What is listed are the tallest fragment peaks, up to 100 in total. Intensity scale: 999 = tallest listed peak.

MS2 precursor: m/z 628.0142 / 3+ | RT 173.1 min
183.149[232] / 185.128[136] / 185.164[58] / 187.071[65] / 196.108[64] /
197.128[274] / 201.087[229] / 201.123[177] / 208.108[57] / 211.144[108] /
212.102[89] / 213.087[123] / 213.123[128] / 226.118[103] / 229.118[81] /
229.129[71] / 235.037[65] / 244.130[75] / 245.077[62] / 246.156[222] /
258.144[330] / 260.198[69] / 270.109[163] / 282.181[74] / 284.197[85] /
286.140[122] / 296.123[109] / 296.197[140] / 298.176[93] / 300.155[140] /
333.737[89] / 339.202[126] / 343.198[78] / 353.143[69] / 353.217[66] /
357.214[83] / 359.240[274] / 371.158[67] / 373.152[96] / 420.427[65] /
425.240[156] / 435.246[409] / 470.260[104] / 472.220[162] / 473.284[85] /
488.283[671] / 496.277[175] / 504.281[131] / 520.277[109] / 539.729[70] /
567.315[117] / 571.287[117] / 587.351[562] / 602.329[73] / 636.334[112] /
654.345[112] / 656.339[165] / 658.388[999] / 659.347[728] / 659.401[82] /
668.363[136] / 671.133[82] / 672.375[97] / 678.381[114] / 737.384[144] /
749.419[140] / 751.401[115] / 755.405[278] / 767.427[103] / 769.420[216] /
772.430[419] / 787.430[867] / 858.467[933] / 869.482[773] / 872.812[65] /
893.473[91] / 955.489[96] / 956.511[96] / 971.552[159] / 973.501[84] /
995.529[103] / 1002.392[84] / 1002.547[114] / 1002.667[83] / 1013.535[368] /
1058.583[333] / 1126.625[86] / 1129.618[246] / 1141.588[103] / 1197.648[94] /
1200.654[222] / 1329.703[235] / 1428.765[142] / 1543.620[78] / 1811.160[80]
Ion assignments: {"internal LA": 185.128, "internal PV": 197.128, "internal EA": 201.087, "internal VT": 201.123, "internal VE": 229.118, "y2-NH3": 229.129, "y2": 246.156, "b3": 258.144, "internal PVV": 296.197, "internal VTP": 298.176, "internal VEA": 300.155, "internal AASL": 343.198, "y3": 359.240, "internal PVVE": 425.240, "y4": 488.283, "internal PVVEA": 496.277, "internal PVVEAA": 567.315, "y5": 587.351, "y6": 658.388, "y7-H2O": 769.420, "y7": 787.430, "y8": 858.467, "b10-H2O": 893.473, "y9": 971.552, "y10": 1058.583, "y11": 1129.618, "y12": 1200.654, "y13": 1329.703, "y14": 1428.765}
Matches: {"GVTPVVEAASLAEAVELAR": "98%"}
Modified residues: none; Precursor error: +0.0 ppm; Share of listed intensity explained: 48%; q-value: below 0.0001; Protein: UDP-N-acetylmuramoylalanine--D-glutamate ligase (murD, Q8KGD2); Residues: 408-426; Neutral mass: 1881.021 Da; Residues whose order the peaks leave open: G1-T3, P4-V5, A18-R19
Looks chimeric with: VGEWVLAIGSPLGENLAR, 3+, precursor 627.68. Ions: b3 286.140, b4 472.220, y4 473.284, b5 571.287, y5 602.329, y6 659.347, b7 755.405, y7 772.430, y8 869.482, y9 956.511, y10 1013.535, y11 1126.625

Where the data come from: Sample source (organism): Chlorobaculum tepidum TLS. Sample conditions: material: whole cell lysate; time: 40 hours post incubation. Peptides were produced with trypsin as the protease. The experiment used HCD for fragmentation.